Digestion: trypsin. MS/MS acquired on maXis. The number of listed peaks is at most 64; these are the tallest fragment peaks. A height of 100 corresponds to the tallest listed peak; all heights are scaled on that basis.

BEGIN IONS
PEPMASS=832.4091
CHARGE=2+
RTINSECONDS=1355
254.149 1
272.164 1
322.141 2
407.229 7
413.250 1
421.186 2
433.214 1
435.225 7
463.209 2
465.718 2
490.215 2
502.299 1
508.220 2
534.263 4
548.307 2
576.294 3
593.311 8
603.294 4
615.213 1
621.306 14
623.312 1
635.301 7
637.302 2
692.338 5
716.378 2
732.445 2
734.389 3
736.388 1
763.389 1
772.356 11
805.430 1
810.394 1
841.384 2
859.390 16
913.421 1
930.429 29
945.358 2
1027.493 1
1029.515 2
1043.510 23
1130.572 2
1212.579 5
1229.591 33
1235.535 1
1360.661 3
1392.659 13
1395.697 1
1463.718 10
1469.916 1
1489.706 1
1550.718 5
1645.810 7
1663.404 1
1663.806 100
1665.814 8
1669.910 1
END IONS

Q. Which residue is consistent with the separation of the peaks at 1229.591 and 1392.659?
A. Difference 163.068, in line with tyrosine (Y) (residue mass 163.063).

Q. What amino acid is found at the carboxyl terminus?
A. Residue: arginine (R).

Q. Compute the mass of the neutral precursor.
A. A neutral mass of 1662.804 Da follows from (m/z − 1.00728) × 2.

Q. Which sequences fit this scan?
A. LSAYWIASHTTEER
Probability correct: 0.99

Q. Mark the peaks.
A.
1663.806 → parent
1229.591 → y10
930.429 → y8
1043.510 → y9
859.390 → y7
621.306 → b5
1392.659 → y11
772.356 → y6
1463.718 → y12
593.311 → a5
435.225 → b4
635.301 → y5
407.229 → a4
1212.579 → y10-NH3
1550.718 → y13
603.294 → b5-H2O
734.389 → b6
1360.661 → b12
421.186 → y7-H2O^2
716.378 → b6-H2O
322.141 → internal SAY
508.220 → internal SAYW
1029.515 → b9
465.718 → y8^2
841.384 → y7-H2O
1130.572 → b10
1489.706 → b13
805.430 → b7
272.164 → b3
254.149 → b3-H2O

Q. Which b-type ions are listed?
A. b3, b4, b5, b6, b7, b9, b10, b12 and b13.

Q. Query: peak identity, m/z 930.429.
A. m/z 930.429: y8, the last 8 residues (ASHTTEER), charge 1+.

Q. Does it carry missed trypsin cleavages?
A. There are none.

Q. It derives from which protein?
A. Complement C4-A (C4A, P0C0L4), residues 1312 to 1325 (other genes whose proteins hold it: 1).